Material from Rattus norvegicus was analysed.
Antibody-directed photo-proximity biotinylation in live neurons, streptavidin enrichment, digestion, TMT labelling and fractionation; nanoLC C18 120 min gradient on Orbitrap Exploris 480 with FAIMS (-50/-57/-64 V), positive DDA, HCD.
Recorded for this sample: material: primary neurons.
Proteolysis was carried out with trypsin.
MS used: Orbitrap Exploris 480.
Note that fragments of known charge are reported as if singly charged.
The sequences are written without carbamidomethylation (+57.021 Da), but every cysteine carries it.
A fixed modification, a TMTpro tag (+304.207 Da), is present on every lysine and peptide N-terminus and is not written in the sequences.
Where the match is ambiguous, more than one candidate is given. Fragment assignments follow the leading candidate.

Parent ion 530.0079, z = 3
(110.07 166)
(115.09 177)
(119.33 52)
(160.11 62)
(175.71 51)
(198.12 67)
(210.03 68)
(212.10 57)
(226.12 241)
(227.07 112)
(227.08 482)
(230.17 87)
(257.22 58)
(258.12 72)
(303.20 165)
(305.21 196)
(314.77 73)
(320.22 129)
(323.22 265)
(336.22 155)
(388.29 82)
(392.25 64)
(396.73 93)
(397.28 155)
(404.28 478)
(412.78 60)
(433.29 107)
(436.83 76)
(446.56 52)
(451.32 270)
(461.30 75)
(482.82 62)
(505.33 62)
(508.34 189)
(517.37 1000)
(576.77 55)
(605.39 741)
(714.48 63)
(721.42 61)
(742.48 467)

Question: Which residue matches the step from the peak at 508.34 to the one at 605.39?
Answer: The separation is 97.05, consistent with proline (P) at residue mass 97.05.

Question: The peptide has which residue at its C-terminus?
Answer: Lysine, i.e. K.

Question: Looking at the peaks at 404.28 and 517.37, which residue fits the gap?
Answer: It works out to 113.09, which fits leucine or isoleucine (L/I) (residue mass 113.08).

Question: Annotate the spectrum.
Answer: y1 +K at 451.32, y2 +G at 508.34, y3 +P at 605.39, y3(2+) at 303.20, b1 +V at 404.28, b2 +L at 517.37, b4 +PQ at 742.48, a4 at 714.48, PQ-28 internal at 198.12, PQ internal at 226.12, tag ion at 305.21

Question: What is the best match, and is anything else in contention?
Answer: VLPQLQPGK - very high